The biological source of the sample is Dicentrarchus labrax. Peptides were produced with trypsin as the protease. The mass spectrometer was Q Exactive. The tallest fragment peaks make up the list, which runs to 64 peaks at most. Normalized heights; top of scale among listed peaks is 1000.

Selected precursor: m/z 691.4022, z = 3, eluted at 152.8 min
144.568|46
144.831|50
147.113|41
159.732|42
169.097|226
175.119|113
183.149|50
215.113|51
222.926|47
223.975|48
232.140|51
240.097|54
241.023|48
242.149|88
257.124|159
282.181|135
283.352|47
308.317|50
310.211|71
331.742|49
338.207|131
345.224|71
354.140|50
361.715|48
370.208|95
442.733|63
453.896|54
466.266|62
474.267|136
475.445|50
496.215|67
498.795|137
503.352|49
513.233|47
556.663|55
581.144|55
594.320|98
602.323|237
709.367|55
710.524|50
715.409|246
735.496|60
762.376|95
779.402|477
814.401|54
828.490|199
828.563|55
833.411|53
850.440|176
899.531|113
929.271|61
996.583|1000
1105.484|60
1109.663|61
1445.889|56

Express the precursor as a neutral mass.
Result 2071.185 Da; calc: (m/z − 1.00728) × 3.

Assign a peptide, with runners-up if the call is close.
(pyro)-QLIQQNAALLPALLQEIGR
Conf.: 99%

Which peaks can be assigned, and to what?
internal-PA (169.10), y_1 (175.12), y_2-NH3 (215.11), y_2 (232.14), internal-IQ (242.15), internal-QQ (257.12), internal-LPA (282.18), a_3 (310.21), b_3 (338.21), y_3 (345.22), internal-IQQ (370.21), b_4 (466.27), y_4 (474.27), y_9++ (498.80), b_5 (594.32), y_5 (602.32), y_6 (715.41), b_7-NH3 (762.38), b_7 (779.40), y_7 (828.49), b_8-NH3 (833.41), b_8 (850.44), y_8 (899.53), y_9 (996.58), y_10 (1109.66)

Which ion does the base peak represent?
m/z 996.583 is identified as y_9, representing the last 9 residues (PALLQEIGR), charge 1+.

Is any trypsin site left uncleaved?
None.

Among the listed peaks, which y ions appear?
y1, y2, y3, y4, y5, y6, y7, y8, y9 and y10.